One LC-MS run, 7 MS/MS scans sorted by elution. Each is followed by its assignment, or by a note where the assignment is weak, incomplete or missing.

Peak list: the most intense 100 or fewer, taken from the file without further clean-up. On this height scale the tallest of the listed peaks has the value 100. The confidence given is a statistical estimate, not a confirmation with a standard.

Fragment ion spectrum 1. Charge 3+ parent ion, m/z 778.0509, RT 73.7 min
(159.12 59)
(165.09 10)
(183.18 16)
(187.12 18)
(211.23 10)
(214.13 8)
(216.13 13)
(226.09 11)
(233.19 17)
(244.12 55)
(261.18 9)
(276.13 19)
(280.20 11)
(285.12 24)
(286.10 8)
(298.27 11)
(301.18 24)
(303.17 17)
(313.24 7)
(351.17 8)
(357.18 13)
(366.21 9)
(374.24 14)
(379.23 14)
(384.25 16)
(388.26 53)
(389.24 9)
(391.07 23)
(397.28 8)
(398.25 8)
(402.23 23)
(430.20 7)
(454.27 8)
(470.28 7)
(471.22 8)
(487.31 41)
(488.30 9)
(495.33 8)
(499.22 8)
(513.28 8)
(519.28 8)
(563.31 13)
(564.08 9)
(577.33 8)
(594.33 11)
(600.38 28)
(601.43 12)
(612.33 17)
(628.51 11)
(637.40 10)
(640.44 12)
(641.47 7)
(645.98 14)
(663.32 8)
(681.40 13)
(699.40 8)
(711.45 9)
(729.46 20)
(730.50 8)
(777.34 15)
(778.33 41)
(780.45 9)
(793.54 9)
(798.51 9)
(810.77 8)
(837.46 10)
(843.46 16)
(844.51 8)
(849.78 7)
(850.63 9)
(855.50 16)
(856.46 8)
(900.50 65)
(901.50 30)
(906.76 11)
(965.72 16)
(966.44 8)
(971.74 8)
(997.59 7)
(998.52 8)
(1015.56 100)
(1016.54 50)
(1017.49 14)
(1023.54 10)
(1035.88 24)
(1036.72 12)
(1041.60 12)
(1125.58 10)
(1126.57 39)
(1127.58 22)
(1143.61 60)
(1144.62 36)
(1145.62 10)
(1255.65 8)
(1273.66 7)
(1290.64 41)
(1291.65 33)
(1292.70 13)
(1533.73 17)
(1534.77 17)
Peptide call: VSGSAPISVGWFQDGNEIVSGPK with an M+1 precursor
Match confidence: 0.40
Other contenders: VSGSAPISVGWFQ[Deamidated]DGNEIVSGPK - 0.30; VSGSAPISVGWFQDGN[Deamidated]EIVSGPK - 0.10
Fragment ions for the first candidate:
ion	m/z
y3	301.18
y4	388.26
y5	487.31
y6	600.38
y7	729.46
y8	843.46
y9	900.50
y10	1015.56
y11	1143.61
y12	1290.64
y12 2+	645.98
y14	1533.73
y18 2+	965.72
b2	187.12
b5	402.23
b6	499.22
b7	612.33
b8	699.40
b9	798.51
b10	855.50
b11	1041.60
y5-NH3	470.28
y7-H2O	711.45
y10-H2O	997.59
y10-NH3	998.52
y11-H2O	1125.58
y11-NH3	1126.57
y12-NH3	1273.66
b4-H2O	313.24
b5-H2O	384.25
b7-H2O	594.33
b8-H2O	681.40
b9-H2O	780.45
b10-H2O	837.46
b11-H2O	1023.54
a3	216.13
a4	303.17
a5	374.24
a6	471.22
b3-H2O or y2-H2O	226.09
b3 or y2	244.12
imm W	159.12
y4 isotope	389.24
y5 isotope	488.30
y6 isotope	601.43
y7 isotope	730.50
y8 isotope	844.51
b10 isotope	856.46
y9 isotope	901.50
y10 isotope	1016.54
y11-NH3 isotope	1127.58
y11 isotope	1144.62
y12 isotope	1291.65
y14 isotope	1534.77

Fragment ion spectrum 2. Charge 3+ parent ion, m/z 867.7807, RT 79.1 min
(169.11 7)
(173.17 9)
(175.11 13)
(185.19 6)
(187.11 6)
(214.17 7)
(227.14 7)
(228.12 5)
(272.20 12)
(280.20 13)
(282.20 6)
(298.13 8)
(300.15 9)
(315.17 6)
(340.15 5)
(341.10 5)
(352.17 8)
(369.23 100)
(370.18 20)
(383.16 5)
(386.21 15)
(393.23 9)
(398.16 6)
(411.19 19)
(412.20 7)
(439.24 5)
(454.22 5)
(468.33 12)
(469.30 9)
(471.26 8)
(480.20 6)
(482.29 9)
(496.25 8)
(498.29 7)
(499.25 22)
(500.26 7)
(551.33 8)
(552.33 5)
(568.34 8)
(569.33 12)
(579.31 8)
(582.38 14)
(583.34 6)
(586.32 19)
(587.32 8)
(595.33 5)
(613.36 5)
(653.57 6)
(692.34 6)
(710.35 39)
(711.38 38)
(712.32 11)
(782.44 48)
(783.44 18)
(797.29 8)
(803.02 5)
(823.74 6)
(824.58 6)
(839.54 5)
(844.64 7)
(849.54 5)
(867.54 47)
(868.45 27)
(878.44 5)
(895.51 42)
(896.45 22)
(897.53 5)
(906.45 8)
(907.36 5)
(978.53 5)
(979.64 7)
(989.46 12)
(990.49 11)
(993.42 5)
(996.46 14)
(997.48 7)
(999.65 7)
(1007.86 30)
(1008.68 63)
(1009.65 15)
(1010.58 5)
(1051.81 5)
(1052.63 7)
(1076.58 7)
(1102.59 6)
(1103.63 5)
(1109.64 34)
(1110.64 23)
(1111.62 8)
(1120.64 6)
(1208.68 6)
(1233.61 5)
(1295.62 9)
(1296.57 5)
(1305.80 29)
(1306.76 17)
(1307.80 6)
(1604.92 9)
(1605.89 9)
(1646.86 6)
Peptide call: TAVNISPPSEPSDPVTILAENVPPR with an M+1 precursor
Match confidence: 0.70
Other contenders: nothing close
Fragment ions:
ion	m/z
y1	175.11
y3	369.23
y3 2+	185.19
y4	468.33
y5	582.38
y7	782.44
y8	895.51
y9	1008.68
y10	1109.64
y11	1208.68
y12	1305.80
y12 2+	653.57
y15	1604.92
y15 2+	803.02
y19 2+	1007.86
b2	173.17
b4	386.21
b5	499.25
b6	586.32
b10	996.46
b13	1295.62
b16 2+	797.29
y3-NH3	352.17
y8-NH3	878.44
b5-NH3	482.29
b6-H2O	568.34
b6-NH3	569.33
b9-H2O	849.54
b10-H2O	978.53
b11-NH3	1076.58
a5	471.26
y2 or b3	272.20
y3 isotope	370.18
b5 isotope	500.26
y5 isotope	583.34
b6 isotope	587.32
y7 isotope	783.44
y8 isotope	896.45
b10 isotope	997.48
y9 isotope	1009.65
y10 isotope	1110.64
b13 isotope	1296.57
y12 isotope	1306.76
y15 isotope	1605.89

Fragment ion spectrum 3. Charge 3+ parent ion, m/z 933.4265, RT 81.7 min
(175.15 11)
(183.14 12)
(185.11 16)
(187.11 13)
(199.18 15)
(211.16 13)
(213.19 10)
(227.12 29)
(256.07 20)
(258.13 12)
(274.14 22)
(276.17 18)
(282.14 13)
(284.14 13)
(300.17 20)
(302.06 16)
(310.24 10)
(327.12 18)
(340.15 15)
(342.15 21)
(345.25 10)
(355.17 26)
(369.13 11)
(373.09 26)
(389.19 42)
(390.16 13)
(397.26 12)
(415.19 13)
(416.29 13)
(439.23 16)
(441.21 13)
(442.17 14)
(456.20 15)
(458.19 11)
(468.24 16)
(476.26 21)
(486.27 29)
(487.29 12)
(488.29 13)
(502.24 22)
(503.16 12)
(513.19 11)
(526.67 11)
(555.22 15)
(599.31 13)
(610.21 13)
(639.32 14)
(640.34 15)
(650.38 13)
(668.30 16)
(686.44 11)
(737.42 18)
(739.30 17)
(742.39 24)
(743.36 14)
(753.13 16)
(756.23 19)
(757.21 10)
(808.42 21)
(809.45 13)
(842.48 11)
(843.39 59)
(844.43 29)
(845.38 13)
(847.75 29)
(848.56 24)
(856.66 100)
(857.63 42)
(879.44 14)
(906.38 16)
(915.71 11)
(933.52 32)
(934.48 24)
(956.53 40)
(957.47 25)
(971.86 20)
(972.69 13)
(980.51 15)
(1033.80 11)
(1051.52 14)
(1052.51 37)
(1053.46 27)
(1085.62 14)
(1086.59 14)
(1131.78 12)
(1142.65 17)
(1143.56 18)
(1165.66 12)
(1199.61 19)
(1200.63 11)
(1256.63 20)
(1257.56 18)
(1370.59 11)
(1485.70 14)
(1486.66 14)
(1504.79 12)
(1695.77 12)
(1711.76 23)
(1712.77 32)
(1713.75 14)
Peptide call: ADSVILSWDVPEDN[+0.9840]GGGEITCYSIEK
Match confidence: 0.60
Other contenders: nothing close
Fragment ions:
ion	m/z
y2	276.17
y3	389.19
y4	476.26
y5	639.32
y6	742.39
y7	843.39
y8	956.53
y9	1085.62
y10	1142.65
y11	1199.61
y12	1256.63
y15 2+	808.42
y16	1712.77
y16 2+	856.66
y17 2+	906.38
b2	187.11
b3	274.14
b4	373.09
b5	486.27
b6	599.31
b10	1086.59
y2-H2O	258.13
b3-H2O	256.07
b4-H2O	355.17
b5-H2O	468.24
y13 2+ or b7	686.44
y3 isotope	390.16
b5 isotope	487.29
y6 isotope	743.36
y7 isotope	844.43
y8 isotope	957.47
y11 isotope	1200.63
y12 isotope	1257.56

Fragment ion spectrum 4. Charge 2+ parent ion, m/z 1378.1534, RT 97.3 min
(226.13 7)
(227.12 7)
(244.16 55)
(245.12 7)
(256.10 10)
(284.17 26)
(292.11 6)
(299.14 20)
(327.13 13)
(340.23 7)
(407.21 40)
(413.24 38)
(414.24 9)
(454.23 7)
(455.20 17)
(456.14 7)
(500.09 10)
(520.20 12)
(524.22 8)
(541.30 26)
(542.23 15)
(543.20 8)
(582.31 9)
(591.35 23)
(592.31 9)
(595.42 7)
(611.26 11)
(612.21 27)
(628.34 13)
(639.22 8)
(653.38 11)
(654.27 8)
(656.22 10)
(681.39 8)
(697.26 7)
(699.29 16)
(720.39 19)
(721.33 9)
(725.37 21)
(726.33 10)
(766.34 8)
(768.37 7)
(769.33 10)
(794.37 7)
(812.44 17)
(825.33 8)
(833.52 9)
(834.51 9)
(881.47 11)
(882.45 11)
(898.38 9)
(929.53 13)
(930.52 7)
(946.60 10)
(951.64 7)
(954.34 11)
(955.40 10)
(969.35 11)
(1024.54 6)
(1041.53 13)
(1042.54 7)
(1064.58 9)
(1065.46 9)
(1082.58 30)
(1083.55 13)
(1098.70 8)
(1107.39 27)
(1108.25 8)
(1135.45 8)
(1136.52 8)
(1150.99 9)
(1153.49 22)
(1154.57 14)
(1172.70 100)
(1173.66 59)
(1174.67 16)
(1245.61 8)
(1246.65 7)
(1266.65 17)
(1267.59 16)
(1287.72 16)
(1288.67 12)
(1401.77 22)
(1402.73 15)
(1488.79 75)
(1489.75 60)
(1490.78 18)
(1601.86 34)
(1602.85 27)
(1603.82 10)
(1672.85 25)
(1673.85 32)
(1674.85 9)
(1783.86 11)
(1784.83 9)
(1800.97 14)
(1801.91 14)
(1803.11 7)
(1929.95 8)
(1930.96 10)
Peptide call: YYQSPWEQAISN[Deamidated]DPELLEALYPK
Match confidence: 0.80
Other contenders: nothing close
Fragment ions:
ion	m/z
y2	244.16
y3	407.21
y4	520.20
y5	591.35
y6	720.39
y7	833.52
y8	946.60
y10	1172.70
y11	1287.72
y12	1402.73
y13	1489.75
y14	1602.85
y15	1673.85
y16	1801.91
y17	1930.96
y20 2+	1150.99
b2	327.13
b3	455.20
b4	542.23
b5	639.22
b6	825.33
b7	954.34
b8	1082.58
b9	1153.49
b10	1266.65
y2-H2O	226.13
y2-NH3	227.12
y8-NH3	929.53
y19-H2O 2+	1098.70
b4-H2O	524.22
b8-H2O	1064.58
b9-H2O	1135.45
a2	299.14
a5	611.26
b3 isotope	456.14
y5 isotope	592.31
y6 isotope	721.33
y8-NH3 isotope	930.52
b8 isotope	1083.55
b9 isotope	1154.57
y10 isotope	1173.66
b10 isotope	1267.59
y11 isotope	1288.67
y13 isotope	1490.78
y14 isotope	1603.82
y15 isotope	1674.85
y16 isotope	1803.11

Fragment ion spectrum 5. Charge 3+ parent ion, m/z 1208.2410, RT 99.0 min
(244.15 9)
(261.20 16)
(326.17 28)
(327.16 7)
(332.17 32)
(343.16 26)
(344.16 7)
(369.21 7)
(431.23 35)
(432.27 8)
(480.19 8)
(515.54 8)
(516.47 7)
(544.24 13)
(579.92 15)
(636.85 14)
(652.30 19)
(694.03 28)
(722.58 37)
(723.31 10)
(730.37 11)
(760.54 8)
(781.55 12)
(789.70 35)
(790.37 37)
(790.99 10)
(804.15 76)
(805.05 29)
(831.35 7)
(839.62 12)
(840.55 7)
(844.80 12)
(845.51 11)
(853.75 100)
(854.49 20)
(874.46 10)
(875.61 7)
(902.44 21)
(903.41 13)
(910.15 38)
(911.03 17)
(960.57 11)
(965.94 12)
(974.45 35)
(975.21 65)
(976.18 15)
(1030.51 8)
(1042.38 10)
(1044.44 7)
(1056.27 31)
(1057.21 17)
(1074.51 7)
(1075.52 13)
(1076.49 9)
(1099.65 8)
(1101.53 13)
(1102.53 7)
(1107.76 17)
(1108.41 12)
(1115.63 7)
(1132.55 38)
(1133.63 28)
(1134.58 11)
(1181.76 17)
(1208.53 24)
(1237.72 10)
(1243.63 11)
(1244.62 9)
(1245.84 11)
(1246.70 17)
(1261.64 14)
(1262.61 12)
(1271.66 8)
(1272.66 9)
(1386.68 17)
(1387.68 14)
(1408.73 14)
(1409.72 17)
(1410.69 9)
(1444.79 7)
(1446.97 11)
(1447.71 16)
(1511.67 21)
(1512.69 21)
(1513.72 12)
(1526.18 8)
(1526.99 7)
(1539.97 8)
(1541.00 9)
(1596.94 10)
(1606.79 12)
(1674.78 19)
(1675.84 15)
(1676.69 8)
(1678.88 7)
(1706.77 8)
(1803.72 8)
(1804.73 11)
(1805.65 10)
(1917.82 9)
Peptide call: no confident match

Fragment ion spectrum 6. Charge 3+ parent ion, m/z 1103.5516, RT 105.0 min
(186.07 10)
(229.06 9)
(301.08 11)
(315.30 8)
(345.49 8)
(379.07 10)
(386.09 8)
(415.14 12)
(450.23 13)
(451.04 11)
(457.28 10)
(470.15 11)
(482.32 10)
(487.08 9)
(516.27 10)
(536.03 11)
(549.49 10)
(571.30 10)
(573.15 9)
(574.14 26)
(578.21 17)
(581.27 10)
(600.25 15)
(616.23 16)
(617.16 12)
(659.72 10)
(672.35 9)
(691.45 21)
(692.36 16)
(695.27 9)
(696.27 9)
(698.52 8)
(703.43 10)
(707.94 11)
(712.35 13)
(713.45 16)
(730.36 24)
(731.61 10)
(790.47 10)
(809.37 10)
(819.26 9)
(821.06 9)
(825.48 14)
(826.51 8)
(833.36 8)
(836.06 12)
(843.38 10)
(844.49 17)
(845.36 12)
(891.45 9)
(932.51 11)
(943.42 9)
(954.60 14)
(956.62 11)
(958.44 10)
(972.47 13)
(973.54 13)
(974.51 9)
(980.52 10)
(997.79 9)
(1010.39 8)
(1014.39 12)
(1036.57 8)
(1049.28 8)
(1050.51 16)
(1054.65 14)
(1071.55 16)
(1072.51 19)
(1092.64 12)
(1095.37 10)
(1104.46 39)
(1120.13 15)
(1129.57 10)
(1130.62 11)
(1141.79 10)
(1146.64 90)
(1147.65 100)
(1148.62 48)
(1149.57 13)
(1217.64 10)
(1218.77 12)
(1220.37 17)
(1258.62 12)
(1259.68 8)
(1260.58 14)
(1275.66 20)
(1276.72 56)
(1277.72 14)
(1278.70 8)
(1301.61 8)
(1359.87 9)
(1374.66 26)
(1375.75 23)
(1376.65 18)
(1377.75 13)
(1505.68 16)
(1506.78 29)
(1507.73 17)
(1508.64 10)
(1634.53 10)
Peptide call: TATAASNLIEVFVDGQSVMVEPGTTVLQACEK
Match confidence: 0.90
Other contenders: nothing close
From protein: NADH-ubiquinone oxidoreductase 75 kDa subunit, mitochondrial (NDUFS1, P28331); Species: Homo sapiens
Fragment ions:
ion	m/z
y3	379.07
y4	450.23
y5	578.21
y6	691.45
y7	790.47
y8	891.45
y11	1146.64
y12	1275.66
y13	1374.66
y14	1505.68
b8	730.36
b9	843.38
b10	972.47
b11	1071.55
b16 2+	809.37
b22 2+	1130.62
b25 2+	1260.58
y11-NH3	1129.57
y12-NH3	1258.62
b7-NH3	600.25
b8-H2O	712.35
y12-NH3 isotope	1259.68
y13 isotope	1375.75

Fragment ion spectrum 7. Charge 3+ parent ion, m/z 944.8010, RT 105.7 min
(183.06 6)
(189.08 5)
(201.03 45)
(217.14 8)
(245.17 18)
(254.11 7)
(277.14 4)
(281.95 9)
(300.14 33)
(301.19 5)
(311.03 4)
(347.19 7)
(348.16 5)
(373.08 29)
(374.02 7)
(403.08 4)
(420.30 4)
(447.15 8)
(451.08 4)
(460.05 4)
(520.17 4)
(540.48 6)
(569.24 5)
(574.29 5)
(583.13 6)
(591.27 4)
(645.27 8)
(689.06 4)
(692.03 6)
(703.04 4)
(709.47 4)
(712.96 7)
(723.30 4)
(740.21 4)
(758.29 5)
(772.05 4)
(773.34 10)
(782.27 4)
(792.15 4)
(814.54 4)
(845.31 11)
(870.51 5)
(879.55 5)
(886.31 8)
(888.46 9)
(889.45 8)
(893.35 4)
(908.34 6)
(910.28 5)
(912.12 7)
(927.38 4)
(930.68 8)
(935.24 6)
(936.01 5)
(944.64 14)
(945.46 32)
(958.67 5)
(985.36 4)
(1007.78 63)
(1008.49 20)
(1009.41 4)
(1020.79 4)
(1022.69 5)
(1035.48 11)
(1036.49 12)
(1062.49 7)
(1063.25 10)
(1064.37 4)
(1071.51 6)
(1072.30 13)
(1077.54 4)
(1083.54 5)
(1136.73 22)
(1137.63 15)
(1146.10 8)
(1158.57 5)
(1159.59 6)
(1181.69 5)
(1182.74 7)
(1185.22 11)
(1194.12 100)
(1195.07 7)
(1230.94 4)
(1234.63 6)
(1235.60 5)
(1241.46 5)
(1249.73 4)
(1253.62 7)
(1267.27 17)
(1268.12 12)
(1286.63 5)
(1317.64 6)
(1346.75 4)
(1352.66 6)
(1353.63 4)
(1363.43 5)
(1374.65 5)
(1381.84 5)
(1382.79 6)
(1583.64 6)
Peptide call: EAVFPFQPGSVAEVCITFDQANLTVK plus a sodium ion in place of a proton (+21.982 Da), site not determined
Match confidence: 0.40
Other contenders: nothing close
Fragment ions:
ion	m/z
y3	347.19
y5	574.29
y6	645.27
y7	773.34
y8	888.46
y9	1035.48
y11	1249.73
y12	1352.66
y19 2+	1007.78
y20 2+	1071.51
y23 2+	1267.27
b2	201.03
b3	300.14
b4	447.15
b11	1159.59
b15	1583.64
y8-H2O	870.51
b2-H2O	183.06
y10 or y21-NH3 2+	1136.73
y12 isotope	1353.63

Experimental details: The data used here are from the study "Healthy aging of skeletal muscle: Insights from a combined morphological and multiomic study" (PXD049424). The analysed material came from Homo sapiens. Sample conditions: material: skeletal muscle biopsy; clinical group: healthy (no neuromuscular disorder); extract: whole tissue protein lysate, tryptic digest. Enzyme used for proteolysis: trypsin. For these measurements the instrument was Orbitrap Fusion Lumos and fragmentation was done by HCD. Fragment m/z values are accurate only to about 0.5.